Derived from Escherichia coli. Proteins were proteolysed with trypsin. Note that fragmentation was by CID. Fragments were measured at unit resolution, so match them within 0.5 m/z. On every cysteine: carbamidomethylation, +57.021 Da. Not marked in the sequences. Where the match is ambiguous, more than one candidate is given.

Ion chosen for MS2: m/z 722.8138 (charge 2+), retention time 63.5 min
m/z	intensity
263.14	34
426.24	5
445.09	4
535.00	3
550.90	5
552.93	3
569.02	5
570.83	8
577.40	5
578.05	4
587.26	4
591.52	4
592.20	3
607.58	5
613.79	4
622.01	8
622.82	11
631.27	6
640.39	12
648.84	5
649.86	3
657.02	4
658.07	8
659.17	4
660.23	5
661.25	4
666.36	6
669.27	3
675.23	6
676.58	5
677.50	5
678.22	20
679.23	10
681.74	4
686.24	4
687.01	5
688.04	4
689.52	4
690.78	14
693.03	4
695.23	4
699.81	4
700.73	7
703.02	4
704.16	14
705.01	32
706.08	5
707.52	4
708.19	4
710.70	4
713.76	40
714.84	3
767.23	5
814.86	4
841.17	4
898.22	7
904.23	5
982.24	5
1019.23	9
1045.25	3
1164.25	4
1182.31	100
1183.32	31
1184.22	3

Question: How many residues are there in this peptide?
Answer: Residue count: 12.

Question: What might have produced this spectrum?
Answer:
1. ISAQM(ox)GYHDYPF - 0.99

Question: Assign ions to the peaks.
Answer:
mz,ion
263.14,y_2
426.24,y_3
622.82,y_10++
640.39,b_11++
660.23,y_5-H2O
678.22,y_5
679.23,y_5 iso1
713.76,p-H2O++
767.23,b_7
841.17,y_6
898.22,y_7
904.23,b_8
1019.23,b_9
1045.25,y_8
1182.31,b_10
1183.32,b_10 iso1

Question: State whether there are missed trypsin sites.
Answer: None were missed.

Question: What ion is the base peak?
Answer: m/z 1182.31 = b_10; the first 10 residues (ISAQMGYHDY), charge 1+.

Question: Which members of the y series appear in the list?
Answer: y2, y3, y5, y6, y7, y8 and y10.